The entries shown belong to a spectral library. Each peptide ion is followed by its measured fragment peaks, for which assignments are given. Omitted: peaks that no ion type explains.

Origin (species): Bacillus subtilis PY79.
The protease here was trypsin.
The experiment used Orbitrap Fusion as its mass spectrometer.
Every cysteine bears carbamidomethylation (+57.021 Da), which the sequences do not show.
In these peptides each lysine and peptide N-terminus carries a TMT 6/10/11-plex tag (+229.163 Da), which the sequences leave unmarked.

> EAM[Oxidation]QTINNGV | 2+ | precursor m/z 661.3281
```text
[101.0713,110] (immonium Q),
[118.0866,152] (y1),
[175.1083,163] (y2),
[230.1709,987] (whole tag),
[272.1250,110] (y3-NH3),
[331.2191,185] (a1),
[359.2140,407] (b1),
[402.2562,127] (a2),
[430.2514,922] (b2),
[513.2889,552] (b3-CH4SO),
[577.2873,860] (b3),
[641.3480,697] (b4-CH4SO),
[677.3513,211] (a4),
[705.3459,692] (b4),
[742.3959,746] (b5-CH4SO),
[778.3988,259] (a5),
[788.3834,999] (b5-H2O),
[806.3938,991] (b5),
[855.4800,185] (b6-CH4SO),
[891.4818,113] (a6),
[919.4745,114] (b6),
[969.5220,214] (b7-CH4SO),
[1033.5217,65] (b7)
```
Confidence: 90%